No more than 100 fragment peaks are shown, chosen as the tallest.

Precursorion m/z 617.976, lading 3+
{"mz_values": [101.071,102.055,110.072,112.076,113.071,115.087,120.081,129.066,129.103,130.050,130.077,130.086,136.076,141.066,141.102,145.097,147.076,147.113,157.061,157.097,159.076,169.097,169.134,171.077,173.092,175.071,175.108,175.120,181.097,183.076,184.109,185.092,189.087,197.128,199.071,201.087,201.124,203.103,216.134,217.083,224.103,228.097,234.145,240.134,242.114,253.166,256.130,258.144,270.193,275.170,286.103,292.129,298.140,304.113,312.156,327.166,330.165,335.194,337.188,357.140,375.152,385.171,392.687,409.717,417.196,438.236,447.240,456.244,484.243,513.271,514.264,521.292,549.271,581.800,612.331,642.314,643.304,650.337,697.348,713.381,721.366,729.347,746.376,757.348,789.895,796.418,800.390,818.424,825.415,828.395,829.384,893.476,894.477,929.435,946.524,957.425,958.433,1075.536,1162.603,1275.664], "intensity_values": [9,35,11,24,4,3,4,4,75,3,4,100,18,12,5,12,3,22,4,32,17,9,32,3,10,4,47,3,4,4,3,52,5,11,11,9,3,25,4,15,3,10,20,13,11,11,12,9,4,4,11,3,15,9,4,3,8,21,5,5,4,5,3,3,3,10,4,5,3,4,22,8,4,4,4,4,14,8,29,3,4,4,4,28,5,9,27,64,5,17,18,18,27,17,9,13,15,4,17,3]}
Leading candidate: TTASSELSEKPAESVTSK - 99%
PTMs: none; Monoisotopic mass: 1850.9109 Da; Explained intensity: 47%; Bonds covered: 13 of 17; Protein match: Centromere protein U (CENPU, Q71F23); Position in protein: 167-184; Neutral mass: 1850.906 Da; Order not fixed by the main ion series: S5-E6, S8-E9, S14-V15
Identified fragments: 147.113 [y_1], 234.145 [y_2], 335.194 [y_3], 521.292 [y_5], 650.337 [y_6], 721.366 [y_7], 818.424 [y_8], 409.717 [y_8²⁺], 946.524 [y_9], 1162.603 [y_11], 581.800 [y_11²⁺], 1275.664 [y_12], 746.376 [y_14²⁺], 789.895 [y_15²⁺], 825.415 [y_16²⁺], 203.103 [b_2], 129.103 [y_1-H2O], 130.086 [y_1-NH3], 216.134 [y_2-H2O], 185.092 [b_2-H2O], 256.130 [b_3-H2O], 175.108 [a_2], 286.103 [int. SSE-H2O], 298.140 [int. PAE], 304.113 [int. SSE], 312.156 [int. SEL-H2O], 330.165 [int. SEL], 375.152 [int. ASSE], 385.171 [int. PAES], 417.196 [int. SSEL], 484.243 [int. PAESV], 102.055 [Imm-E]

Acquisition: Species sampled: Homo sapiens. The sample: strain: HUVEC (primary human umbilical vein endothelial cells); material: endothelial cells; treatment: interleukin 1-beta; extract: nuclear protein fraction; method: label-free DDA, Q Exactive. Cleavage enzyme: trypsin. Precursor fragmentation: HCD.